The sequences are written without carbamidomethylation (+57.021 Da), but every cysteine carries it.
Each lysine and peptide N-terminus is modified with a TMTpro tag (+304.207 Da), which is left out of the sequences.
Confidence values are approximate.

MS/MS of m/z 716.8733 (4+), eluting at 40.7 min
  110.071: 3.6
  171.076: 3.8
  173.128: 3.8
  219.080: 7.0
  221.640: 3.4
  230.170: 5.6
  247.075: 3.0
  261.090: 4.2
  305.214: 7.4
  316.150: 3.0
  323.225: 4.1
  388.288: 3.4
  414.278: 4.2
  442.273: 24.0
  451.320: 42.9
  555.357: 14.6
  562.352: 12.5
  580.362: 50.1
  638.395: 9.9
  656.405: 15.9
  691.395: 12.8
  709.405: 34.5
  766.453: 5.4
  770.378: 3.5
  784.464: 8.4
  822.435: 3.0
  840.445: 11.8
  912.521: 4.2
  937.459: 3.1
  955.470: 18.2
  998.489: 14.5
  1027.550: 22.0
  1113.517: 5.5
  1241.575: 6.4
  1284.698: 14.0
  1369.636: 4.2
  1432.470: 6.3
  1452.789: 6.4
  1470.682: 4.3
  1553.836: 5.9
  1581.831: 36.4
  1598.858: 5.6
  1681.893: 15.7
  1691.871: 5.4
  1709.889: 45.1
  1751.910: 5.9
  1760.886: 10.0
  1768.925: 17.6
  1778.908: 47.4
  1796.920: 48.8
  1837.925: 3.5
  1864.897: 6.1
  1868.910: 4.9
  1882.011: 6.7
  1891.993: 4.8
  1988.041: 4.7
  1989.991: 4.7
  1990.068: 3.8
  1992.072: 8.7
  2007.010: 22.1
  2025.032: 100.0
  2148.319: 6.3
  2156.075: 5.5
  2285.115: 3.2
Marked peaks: 110.071 imm(H), 219.080 int. DM-CO, 221.640 b1++, 247.075 int. DM, 261.090 int. ME, 305.214 cleaved tag, 316.150 int. SLD, 414.278 a1+, 442.273 b1+, 451.320 y1+, 555.357 b2+, 562.352 y2-H2O+, 580.362 y2+, 638.395 b3-H2O+, 656.405 b3+, 691.395 y3-H2O+, 709.405 y3+, 766.453 b4-H2O+, 784.464 b4+, 822.435 y4-H2O+, 840.445 y4+, 912.521 b5+, 937.459 y5-H2O+, 955.470 y5+, 1027.550 b6+, 1284.698 b8+, 1452.789 b10+, 1553.836 a11+, 1581.831 b11+, 1681.893 a12+, 1691.871 b12-H2O+, 1709.889 b12+, 1768.925 a13+, 1778.908 b13-H2O+, 1796.920 b13+, 1837.925 y13+, 1891.993 b14-H2O+, 2007.010 b15-H2O+, 2025.032 b15+, 2156.075 b16+, 2285.115 b17+
What it could be: {"HLTQQDTRPAEQSLDMEEK": "secure"}
Modifications: only the fixed ones; Calculated mass: 2863.4631 Da; Precursor mass error: +0.3 ppm; Cleavages seen: 16 of 18; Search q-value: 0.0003; Source protein: Band 4.1-like protein 1 (Epb41l1, Q9WTP0); Residues: 48-66; Organism: Rattus norvegicus; Neutral mass: 2863.464 Da

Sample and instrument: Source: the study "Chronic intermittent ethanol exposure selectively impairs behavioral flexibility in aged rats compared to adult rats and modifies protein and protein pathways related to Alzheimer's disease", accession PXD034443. Sample: Rattus norvegicus. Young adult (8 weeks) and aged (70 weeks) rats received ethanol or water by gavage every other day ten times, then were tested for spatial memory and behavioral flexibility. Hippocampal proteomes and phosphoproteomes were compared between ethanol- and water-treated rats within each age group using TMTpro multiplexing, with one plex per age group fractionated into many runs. The protein sample was treated with trypsin for digestion. Mass spectrometer: Q Exactive HF.